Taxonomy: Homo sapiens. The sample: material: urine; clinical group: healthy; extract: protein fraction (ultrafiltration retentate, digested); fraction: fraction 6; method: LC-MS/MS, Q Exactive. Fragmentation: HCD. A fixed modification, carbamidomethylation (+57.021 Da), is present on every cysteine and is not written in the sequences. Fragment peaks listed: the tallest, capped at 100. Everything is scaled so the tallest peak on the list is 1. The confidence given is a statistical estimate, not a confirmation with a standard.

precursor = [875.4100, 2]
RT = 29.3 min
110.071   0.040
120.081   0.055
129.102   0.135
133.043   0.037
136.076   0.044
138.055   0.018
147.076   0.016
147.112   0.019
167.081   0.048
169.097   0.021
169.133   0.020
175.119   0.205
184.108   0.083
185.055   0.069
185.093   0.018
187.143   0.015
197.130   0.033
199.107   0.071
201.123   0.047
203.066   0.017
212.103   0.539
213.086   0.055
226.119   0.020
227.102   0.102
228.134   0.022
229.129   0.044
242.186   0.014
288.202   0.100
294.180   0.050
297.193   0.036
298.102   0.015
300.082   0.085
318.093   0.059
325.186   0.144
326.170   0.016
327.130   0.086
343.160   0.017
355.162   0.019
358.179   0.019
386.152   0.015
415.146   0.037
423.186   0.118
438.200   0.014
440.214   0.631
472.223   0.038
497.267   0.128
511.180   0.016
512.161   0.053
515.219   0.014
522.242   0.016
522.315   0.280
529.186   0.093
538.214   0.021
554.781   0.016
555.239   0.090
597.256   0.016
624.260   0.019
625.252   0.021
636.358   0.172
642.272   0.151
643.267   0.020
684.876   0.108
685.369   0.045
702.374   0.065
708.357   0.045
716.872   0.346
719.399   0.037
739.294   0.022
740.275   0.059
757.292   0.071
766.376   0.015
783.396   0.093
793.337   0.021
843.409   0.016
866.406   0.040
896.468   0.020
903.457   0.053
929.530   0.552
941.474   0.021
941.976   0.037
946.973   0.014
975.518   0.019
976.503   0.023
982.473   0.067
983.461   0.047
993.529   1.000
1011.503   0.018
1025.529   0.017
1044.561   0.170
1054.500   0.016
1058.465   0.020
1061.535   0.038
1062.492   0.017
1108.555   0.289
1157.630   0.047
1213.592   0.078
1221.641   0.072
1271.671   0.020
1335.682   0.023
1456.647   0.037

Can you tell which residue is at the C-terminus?
Arginine (R).

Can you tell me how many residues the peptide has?
The peptide has 15 residues.

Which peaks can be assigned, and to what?
110.071	imm(H)
175.119	y1+
184.108	PN-CO internal
185.055	b2-H2O+
185.093	DP-CO internal
203.066	b2+
212.103	PN internal
213.086	DP internal
228.134	NL internal
288.202	y2+
300.082	b3-H2O+
318.093	b3+
325.186	PNL internal
326.170	LDP internal
327.130	DPN internal
343.160	NLD internal
358.179	PLM[Oxidation] internal
415.146	b4+
440.214	DPNL internal
472.223	PLM[Oxidation]N internal
497.267	y8++
511.180	b5-H2O+
512.161	b5-NH3+
522.315	y4+
529.186	b5+
554.781	y9++
624.260	b6-H2O+
625.252	b6-NH3+
636.358	y5+
642.272	b6+
684.876	y12-CH4SO++
708.357	y12-NH3++
716.872	y12++
719.399	y6-CH4SO+
739.294	b7-H2O+
740.275	b7-NH3+
757.292	b7+
783.396	y6+
843.409	prec-CH4SO++
866.406	prec-H2O++
896.468	y7+
929.530	y8-CH4SO+
976.503	y8-NH3+
993.529	y8+
1044.561	y9-CH4SO+
1108.555	y9+
1221.641	y10+
1335.682	y11+

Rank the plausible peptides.
DSDPNLDPLM[Oxidation]NPHIR
Probability correct: 0.90

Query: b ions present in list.
b2, b3, b4, b5, b6 and b7.

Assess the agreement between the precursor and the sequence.
Compared with the calculated m/z (875.4149), the error amounts to -5.6 ppm.